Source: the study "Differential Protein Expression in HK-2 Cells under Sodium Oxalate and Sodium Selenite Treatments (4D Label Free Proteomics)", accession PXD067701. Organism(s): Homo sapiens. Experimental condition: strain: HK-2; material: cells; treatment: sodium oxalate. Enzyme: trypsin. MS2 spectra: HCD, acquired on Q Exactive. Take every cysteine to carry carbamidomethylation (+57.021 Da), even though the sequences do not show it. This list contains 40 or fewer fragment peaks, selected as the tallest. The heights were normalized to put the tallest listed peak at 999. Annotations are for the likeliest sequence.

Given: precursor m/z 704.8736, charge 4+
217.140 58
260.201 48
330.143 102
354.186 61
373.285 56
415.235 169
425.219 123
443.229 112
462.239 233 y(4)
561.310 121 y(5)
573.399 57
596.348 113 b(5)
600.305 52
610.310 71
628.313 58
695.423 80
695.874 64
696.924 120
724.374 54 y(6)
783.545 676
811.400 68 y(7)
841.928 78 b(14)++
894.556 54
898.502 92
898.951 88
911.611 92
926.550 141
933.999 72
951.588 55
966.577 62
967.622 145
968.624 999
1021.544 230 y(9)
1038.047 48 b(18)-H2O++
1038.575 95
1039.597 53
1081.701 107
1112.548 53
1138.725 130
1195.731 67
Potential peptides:
* KPEIQPSDTSYLWHIPLSYVTEGR	90%
Theoretical neutral mass: 2815.4181 Da
Share of listed intensity explained: 18%
Bond coverage: 7 of 23
Protein match: Leucyl-cystinyl aminopeptidase (LNPEP, Q9UIQ6)
Residues: 640-663
Neutral mass: 2815.465 Da
Cleavage: one end was not made by the enzyme
Residues the ladder does not order: K1-Q5, P6-H14, P16-L17, T21-R24